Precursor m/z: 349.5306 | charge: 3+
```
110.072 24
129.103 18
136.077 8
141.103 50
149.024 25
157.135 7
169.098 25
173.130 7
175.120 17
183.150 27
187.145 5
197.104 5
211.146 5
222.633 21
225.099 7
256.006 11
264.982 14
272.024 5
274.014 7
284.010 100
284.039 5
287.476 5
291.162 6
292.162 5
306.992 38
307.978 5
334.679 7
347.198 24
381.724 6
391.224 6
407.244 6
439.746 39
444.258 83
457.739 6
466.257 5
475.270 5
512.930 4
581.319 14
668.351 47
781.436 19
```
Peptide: PAPLSHPTAR [almost certain]
PTMs: none
Precursor error: +2.9 ppm
Intensity explained: 56%
Bond coverage: 7 of 9
Source protein: Protein shisa-8 (SHISA8, B8ZZ34)
Taxon: Homo sapiens
Measured neutral mass: 1045.570 Da
Order not shown by the fragments: P7-A9
Ion assignments: {"imm. H": 110.07, "a2": 141.10, "b2": 169.10, "y1": 175.12, "int. PL-28": 183.15, "int. SH-28": 197.10, "int. PL": 211.15, "y4^2": 222.63, "int. SH": 225.10, "y5^2": 291.16, "y6^2": 334.68, "y7^2": 391.22, "y8^2": 439.75, "y4": 444.26, "y9^2": 475.27, "y5": 581.32, "y6": 668.35, "y7": 781.44}

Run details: The sample derives from Homo sapiens. enzyme=trypsin. Fragmentation: HCD.